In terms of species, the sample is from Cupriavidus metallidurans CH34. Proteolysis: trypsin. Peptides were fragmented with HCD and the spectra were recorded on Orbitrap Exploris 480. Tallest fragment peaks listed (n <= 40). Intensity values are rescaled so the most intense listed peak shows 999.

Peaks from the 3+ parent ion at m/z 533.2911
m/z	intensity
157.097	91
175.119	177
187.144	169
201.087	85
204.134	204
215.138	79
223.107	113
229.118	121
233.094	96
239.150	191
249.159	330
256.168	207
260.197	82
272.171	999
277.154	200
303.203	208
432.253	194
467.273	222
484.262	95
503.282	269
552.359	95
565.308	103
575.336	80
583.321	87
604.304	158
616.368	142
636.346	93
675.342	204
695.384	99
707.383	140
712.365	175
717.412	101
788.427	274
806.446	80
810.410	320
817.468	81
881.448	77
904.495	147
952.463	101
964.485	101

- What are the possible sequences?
  #1 VRPNIDDATIAEVGK (prob. 0.99)

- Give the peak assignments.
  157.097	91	?
175.119	177	?
187.144	169	?
201.087	85	?
204.134	204	y2
215.138	79	?
223.107	113	?
229.118	121	?
233.094	96	?
239.150	191	b2-17
249.159	330	?
256.168	207	?
260.197	82	?
272.171	999	?
277.154	200	?
303.203	208	y3
432.253	194	?
467.273	222	b4
484.262	95	?
503.282	269	y5
552.359	95	?
565.308	103	?
575.336	80	?
583.321	87	?
604.304	158	?
616.368	142	y6
636.346	93	?
675.342	204	?
695.384	99	b6
707.383	140	?
712.365	175	?
717.412	101	y7
788.427	274	?
806.446	80	?
810.410	320	b7
817.468	81	?
881.448	77	b8
904.495	147	?
952.463	101	?
964.485	101	b9-18

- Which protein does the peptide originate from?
  PLP-dependent aminotransferase, UDP-4-amino-4-deoxy-L-arabinose--oxoglutarate aminotransferase (arnB, Q1LEH5), residues 13 to 27.

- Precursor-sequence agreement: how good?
  Using the theoretical m/z of 533.2897, one obtains an error of +2.7 ppm.

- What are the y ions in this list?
  y2, y3, y5, y6 and y7.